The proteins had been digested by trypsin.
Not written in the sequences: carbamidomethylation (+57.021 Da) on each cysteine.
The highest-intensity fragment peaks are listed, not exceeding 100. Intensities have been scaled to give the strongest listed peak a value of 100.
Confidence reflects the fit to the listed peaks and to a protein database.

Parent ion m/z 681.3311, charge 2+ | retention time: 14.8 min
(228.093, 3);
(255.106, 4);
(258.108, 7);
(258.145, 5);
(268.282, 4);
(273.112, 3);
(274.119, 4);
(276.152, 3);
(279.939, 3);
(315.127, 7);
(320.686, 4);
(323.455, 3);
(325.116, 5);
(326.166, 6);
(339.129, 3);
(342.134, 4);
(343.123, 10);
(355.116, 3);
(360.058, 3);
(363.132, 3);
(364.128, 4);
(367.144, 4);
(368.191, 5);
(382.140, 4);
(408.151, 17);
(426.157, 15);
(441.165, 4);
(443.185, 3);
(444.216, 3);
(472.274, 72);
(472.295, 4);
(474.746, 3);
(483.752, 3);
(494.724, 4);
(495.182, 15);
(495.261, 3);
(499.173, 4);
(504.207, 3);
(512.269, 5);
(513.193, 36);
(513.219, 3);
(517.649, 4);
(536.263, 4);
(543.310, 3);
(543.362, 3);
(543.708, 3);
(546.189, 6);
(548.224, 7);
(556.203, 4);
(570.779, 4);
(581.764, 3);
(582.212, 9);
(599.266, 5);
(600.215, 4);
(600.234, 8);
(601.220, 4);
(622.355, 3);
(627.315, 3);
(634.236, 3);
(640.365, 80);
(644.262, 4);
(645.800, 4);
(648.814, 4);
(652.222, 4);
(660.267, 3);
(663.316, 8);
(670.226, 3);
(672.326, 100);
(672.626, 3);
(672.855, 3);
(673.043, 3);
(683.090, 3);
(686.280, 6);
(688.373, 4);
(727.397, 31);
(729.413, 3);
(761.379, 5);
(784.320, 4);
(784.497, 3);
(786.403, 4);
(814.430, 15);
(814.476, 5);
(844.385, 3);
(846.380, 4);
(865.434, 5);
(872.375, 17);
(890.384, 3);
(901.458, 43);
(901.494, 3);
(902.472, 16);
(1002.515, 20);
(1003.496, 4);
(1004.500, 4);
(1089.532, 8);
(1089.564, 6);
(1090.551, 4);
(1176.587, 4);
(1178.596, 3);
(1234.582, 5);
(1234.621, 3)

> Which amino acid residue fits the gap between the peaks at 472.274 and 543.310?
They sit 71.036 apart, and that matches alanine (A) (residue mass 71.037).

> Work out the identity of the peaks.
- b(3)-18, 255.106
- y(2)-18, 258.145
- y(2), 276.152
- b(4)-17, 343.123
- b(5)-18, 443.185
- y(4), 472.274
- y(11)-18^2, 536.263
- y(5), 543.310
- b(6), 548.224
- y(6)-18, 622.355
- y(6), 640.365
- parent-18^2, 672.326
- y(7), 727.397
- y(8), 814.430
- b(10)-18, 872.375
- b(10), 890.384
- y(9), 901.458
- y(10), 1002.515
- y(11), 1089.532
- y(12), 1176.587

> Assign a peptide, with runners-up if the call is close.
1) QGSSTSSSPAPVEK	firm

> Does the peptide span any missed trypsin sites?
No.